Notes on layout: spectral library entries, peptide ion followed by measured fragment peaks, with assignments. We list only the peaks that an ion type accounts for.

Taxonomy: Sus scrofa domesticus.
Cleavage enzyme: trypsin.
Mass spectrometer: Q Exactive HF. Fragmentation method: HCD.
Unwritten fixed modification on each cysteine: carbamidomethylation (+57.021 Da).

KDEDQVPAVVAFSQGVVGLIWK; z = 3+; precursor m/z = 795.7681
169.097 [133] = internal PA | 216.098 [97] = internal SQ | 268.166 [204] = internal VPA | 270.182 [170] = internal AVV | 333.192 [567] = y2 | 367.235 [123] = internal VPAV
406.691 [94] = b7(2+) | 438.269 [100] = internal PAVVA | 442.212 [95] = b8(2+) | 446.275 [259] = y3 | 491.744 [226] = b9(2+) | 541.279 [202] = b10(2+)
616.261 [93] = b5 | 616.383 [492] = y5 | 697.309 [94] = b6-H2O | 698.304 [115] = b6-NH3 | 715.327 [660] = b6 | 715.449 [370] = y6
786.386 [156] = b15(2+) | 814.524 [142] = y7 | 871.542 [602] = y8 | 883.414 [667] = b8 | 982.478 [999] = b9 | 999.602 [147] = y9
1081.555 [276] = b10 | 1086.629 [355] = y10 | 1152.592 [300] = b11 | 1233.701 [231] = y11 | 1304.743 [134] = y12
Confidence: high, 99%

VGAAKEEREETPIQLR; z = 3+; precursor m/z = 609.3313
129.102 [394] = a2 | 157.097 [294] = b2 | 175.119 [287] = y1 | 228.134 [272] = b3 | 271.177 [90] = y2-NH3 | 313.703 [107] = y5(2+)
416.266 [90] = y3 | 533.623 [108] = y13(3+) | 557.303 [209] = y14(3+) | 571.319 [118] = y9(2+) | 576.307 [796] = y15(3+) | 576.643 [999] = y15(3+) M+1
626.398 [477] = y5 | 635.843 [363] = y10(2+) | 700.362 [539] = y11(2+) | 700.864 [557] = y11(2+) M+1 | 727.446 [154] = y6 | 764.406 [696] = y12(2+)
799.928 [638] = y13(2+) | 835.455 [345] = y14(2+) | 855.447 [136] = y15-NH3(2+) | 863.959 [776] = y15(2+)
Confidence: high, 99%